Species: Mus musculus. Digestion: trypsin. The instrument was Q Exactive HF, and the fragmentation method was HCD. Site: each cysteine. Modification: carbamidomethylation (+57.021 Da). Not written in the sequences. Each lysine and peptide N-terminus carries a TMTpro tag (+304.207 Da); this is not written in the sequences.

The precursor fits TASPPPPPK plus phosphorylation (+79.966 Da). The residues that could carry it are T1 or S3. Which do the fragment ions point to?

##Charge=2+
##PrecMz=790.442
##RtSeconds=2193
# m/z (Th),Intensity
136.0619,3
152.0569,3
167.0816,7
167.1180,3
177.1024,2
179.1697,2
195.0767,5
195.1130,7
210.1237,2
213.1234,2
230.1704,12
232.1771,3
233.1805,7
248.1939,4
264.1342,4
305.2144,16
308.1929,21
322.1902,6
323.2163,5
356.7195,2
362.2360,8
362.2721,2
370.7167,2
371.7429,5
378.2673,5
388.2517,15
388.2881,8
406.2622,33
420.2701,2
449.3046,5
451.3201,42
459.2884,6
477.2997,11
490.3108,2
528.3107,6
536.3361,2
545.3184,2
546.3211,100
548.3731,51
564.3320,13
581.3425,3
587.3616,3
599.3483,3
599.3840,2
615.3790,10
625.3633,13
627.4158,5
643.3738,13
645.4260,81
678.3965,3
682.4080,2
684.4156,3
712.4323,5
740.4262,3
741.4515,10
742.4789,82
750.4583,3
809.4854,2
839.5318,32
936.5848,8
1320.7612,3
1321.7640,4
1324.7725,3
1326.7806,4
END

The ions b1 at 406.2622 and b2 at 477.2997 fit S3 and not T1. It sits on S3: TAS[+79.9663]PPPPPK.

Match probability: 0.99
Assignments:
mz,ion
167.12,PP-CO internal
195.11,PP internal
305.21,whole tag
371.74,y4^2
378.27,a1
406.26,b1
420.27,y5^2
449.30,a2
451.32,y1
459.29,b2-H2O
477.30,b2
546.32,b3-H3PO4
548.37,y2
627.42,y3-H2O
643.37,b4-H3PO4
645.43,y3
740.43,b5-H3PO4
741.45,p-H3PO4^2
742.48,y4
839.53,y5
936.58,y6